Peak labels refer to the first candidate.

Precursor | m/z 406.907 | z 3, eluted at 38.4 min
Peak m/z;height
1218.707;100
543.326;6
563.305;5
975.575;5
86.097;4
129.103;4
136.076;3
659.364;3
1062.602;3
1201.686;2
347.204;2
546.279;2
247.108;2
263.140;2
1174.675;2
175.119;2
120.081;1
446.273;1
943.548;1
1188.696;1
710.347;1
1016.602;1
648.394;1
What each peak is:
1218.707	parent
543.326	y5
563.305	b4
975.575	y8
86.097	immonium L/I
136.076	immonium Y
659.364	b5-NH3
347.204	y3
546.279	b4-NH3
175.119	y1
446.273	y4
943.548	b8
Likeliest peptide: SRYRLPVATR
How sure: 99%
Alternative assignments: none
PTMs: none; Chemical formula: C53H91N19O14; Calculated mass: 1217.6993 Da; Cleavages seen: 7 of 9; From protein: TRPM8 channel-associated factor 1 (TCAF1, Q9Y4C2); Residues: 470-479; Order not shown by the fragments: S1-R2, Y3-R4

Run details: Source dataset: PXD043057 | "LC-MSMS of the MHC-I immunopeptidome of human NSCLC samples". Organism of origin: Homo sapiens. Sample details: material: lung tumor tissue; clinical group: non-small cell lung carcinoma; extract: MHC class I immunoprecipitation (W6/32), eluted peptides. A protease was not used on the sample before the peptides were measured. Which instrument? orbitrap.